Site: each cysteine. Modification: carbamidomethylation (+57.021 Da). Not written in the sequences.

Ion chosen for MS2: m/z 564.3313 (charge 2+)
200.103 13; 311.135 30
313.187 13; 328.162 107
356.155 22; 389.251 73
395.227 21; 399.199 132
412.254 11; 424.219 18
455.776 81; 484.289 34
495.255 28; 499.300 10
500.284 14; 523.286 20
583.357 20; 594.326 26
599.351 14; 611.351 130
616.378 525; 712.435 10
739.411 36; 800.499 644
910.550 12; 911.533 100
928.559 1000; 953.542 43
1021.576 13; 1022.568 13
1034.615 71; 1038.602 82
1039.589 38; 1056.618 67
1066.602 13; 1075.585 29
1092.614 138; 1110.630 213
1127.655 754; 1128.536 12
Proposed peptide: AQQALVQK[hydroxyisobutyryl]R [highly likely, 90%]
Chemical formula: C48H86N16O15; Calculated monoisotopic mass: 1126.6459 Da; Precursor mass error: +1.9 ppm; Bond coverage: 8 of 8; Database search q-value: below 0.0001; Species: Mus musculus; Neutral mass: 1126.648 Da
What each peak is: y7 at 928.559 | prec at 1127.655 | y6 at 800.499 | y4 at 616.378 | b4 at 399.199 | b6 at 611.351 | b3 at 328.162 | y7-NH3 at 911.533 | y2 at 389.251 | y8 at 1056.618 | b8 at 953.542 | y8-NH3 at 1039.589 | b7 at 739.411 | b3-NH3 at 311.135 | b5-NH3 at 495.255 | b6-NH3 at 594.326 | a6 at 583.357 | y3-NH3 at 500.284 | y4-NH3 at 599.351 | b2 at 200.103 | int QAL at 313.187 | int QALV at 412.254 | y3-H2O at 499.300 | y5-NH3 at 712.435

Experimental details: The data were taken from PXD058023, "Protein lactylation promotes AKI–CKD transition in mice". Sample origin: Mus musculus. Conditions of this sample: material: kidney. The digestion used trypsin. Measurements were performed with timsTOF Pro as the instrument. Charge deconvolution was applied to those fragments whose charge was readable.